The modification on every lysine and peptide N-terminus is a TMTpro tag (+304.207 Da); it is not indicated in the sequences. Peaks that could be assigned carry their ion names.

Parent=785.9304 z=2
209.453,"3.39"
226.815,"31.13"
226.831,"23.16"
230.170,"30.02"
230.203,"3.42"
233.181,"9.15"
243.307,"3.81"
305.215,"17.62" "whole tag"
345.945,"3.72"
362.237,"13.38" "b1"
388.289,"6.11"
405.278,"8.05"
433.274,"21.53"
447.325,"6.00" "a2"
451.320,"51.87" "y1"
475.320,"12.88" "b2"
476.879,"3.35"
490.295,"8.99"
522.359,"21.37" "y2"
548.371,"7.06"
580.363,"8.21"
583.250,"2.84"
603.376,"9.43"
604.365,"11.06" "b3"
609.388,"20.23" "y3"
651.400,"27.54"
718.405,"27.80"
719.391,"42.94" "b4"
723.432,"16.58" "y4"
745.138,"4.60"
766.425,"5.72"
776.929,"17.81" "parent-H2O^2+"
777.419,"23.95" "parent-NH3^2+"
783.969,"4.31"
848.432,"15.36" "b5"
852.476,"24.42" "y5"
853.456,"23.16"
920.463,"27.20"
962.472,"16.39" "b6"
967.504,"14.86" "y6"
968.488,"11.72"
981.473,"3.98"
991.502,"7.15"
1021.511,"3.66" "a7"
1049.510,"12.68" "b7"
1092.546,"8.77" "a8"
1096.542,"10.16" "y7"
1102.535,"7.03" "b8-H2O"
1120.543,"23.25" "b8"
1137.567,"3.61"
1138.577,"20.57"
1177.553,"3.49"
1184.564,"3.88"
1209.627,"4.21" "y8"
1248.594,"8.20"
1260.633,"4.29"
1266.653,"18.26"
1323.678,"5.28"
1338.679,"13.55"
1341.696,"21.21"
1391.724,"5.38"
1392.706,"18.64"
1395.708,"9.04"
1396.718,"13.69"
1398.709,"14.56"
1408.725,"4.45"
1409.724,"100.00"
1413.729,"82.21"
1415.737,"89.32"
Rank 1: GLEDENSAK
How sure: confident, 99%
Monoisotopic mass: 1569.8495 Da
Precursor mass error: -2.1 ppm
Matched intensity: 34%
Bonds covered: 8 of 8
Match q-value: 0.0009
Observed mass: 1569.846 Da
Order not fixed by the main ion series: none
Probably mixed in: QGLDSDAEK, 2+, precursor 785.93. Ions: b2 490.295, y2 580.363, b3 603.376, y3 651.400, b4 718.405, y4 766.425, y5 853.456, b6 920.463, y6 968.488, b7 991.502

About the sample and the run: Digestion protease: trypsin. Source instrument: Orbitrap Fusion Lumos.